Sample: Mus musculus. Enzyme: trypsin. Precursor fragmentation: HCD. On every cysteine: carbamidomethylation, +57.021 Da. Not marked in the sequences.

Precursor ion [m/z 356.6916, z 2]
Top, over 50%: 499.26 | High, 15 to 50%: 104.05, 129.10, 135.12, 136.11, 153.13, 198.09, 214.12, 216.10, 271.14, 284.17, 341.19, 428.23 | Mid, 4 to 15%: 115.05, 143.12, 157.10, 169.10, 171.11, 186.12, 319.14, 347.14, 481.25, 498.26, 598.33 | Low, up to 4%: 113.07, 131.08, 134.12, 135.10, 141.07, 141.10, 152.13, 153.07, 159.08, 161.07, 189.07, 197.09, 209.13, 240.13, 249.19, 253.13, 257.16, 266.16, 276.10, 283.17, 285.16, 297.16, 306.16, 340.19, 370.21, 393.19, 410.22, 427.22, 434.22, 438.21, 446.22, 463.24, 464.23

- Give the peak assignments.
  104.05 imm(M) | 115.05 b2 | 129.10 int(GV-CO) | 131.08 int(AS-CO) | 135.12 y1-H2O | 136.11 y1-NH3 | 141.07 int(AS-H2O) | 143.12 int(VA-CO) | 153.13 y1 | 157.10 int(GV) | 159.08 int(AS) | 161.07 int(GM-CO) | 171.11 int(VA) | 186.12 a3 | 189.07 int(GM) | 198.09 int(ASG-H2O) | 214.12 b3 | 216.10 int(ASG) | 257.16 a4 | 266.16 y2-H2O | 276.10 int(SGM) | 284.17 y2 | 285.16 b4 | 341.19 y3 | 347.14 int(ASGM) | 410.22 y4-H2O | 428.23 y4 | 481.25 y5-H2O | 499.26 y5 | 598.33 y6

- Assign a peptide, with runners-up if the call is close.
  GGVASGMK(+6) [99%]

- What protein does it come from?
  Villin-1 (Vil1, Q62468), residues 120 to 127; number of other genes with the same peptide: 1.